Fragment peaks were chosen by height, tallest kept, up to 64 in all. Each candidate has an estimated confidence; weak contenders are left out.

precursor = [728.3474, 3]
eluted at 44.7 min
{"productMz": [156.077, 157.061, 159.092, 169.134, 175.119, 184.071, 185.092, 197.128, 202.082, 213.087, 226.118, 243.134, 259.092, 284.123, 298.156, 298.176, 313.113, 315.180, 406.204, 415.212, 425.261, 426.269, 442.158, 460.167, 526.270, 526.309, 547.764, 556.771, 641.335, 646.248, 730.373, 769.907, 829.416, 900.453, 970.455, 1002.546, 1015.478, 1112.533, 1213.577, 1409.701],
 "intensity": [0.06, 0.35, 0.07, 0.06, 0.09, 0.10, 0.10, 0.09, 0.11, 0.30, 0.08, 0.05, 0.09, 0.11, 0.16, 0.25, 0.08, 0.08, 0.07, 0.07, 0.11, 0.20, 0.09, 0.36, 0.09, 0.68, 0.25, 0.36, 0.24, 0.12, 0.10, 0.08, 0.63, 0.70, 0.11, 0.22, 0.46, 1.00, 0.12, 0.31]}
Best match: [+57.0215]-GSEEWKPVTPDATSDTHLR
Reliability: likely
Measured neutral mass: 2182.020 Da
Interpreted peaks: 1112.533: y10 | 900.453: y8 | 526.309: y4 | 829.416: y7 | 1015.478: y9 | 556.771: y10²⁺ | 460.167: b4 | 1409.701: y13 | 213.087: PD internal | 298.176: PVT internal | 547.764: y10-H2O²⁺ | 641.335: y5 | 426.269: KPVT internal | 646.248: b5 | 1213.577: y11 | 202.082: b2 | 284.123: PDA internal | 425.261: y3 | 970.455: b8 | 185.092: PD-CO internal | 184.071: b2-H2O | 175.119: y1 | 259.092: EE internal | 197.128: PV internal | 442.158: b4-H2O | 313.113: b3-H2O | 315.180: WK internal | 159.092: immonium W | 406.204: y7-H2O²⁺ | 415.212: y7²⁺ | 169.134: PV-CO internal

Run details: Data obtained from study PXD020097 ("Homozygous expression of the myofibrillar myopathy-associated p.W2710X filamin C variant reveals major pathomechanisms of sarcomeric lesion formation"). Source species: Mus musculus. The study examines homozygous knock-in mice carrying the myofibrillar myopathy-associated filamin C p.W2711X truncation to uncover mechanisms of sarcomeric lesion formation. Type I and type II fibers were laser-microdissected from soleus muscle of homozygous and wild-type mice and compared by label-free spectral-counting proteomics. Conditions of this sample: material: soleus muscle fiber sarcoplasm, laser-microdissected; extract: tryptic digest. For digestion, trypsin was used. These spectra were measured on Q Exactive.